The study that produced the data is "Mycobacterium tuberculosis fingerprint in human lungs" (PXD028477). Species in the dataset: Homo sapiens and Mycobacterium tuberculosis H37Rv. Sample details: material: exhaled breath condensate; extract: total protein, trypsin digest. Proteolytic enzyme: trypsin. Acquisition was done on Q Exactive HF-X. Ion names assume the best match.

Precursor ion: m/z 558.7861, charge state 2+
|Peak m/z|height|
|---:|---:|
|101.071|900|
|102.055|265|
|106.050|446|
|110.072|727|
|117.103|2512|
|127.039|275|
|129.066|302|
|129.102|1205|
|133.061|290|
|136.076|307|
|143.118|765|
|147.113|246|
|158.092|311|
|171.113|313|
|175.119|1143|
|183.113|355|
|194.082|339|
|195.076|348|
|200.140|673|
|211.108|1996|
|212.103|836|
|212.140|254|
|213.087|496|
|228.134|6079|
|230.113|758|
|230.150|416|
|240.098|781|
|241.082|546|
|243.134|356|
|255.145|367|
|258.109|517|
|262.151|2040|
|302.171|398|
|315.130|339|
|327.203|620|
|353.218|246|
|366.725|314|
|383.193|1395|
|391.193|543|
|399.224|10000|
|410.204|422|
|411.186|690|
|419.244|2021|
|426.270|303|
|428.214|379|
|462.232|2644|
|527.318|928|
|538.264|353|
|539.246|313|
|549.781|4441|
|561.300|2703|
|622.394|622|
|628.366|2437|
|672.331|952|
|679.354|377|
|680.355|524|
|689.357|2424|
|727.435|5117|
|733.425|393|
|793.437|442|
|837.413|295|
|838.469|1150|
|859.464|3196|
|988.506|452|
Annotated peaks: 175.119 y1, 262.151 y2, 391.193 y3, 462.232 y4, 561.300 y5, 689.357 y6, 859.464 y8, 988.506 y9, 258.109 b2, 315.130 b3, 428.214 b4, 158.092 y1-NH3, 672.331 y6-NH3, 240.098 b2-H2O, 241.082 b2-NH3, 410.204 b4-H2O, 411.186 b4-NH3, 538.264 b5-H2O, 539.246 b5-NH3, 837.413 b8-H2O, 101.071 a1, 230.113 a2, 549.781 parent-H2O 2+, 102.055 immonium E
Candidate: QEGLQVAESR, 0.99
Modifications: none
Chemical formula: C45H77N15O18
Bonds covered: 9 of 9
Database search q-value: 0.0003
Protein's organism: Mycobacterium tuberculosis
Precursor neutral mass: 1115.558 Da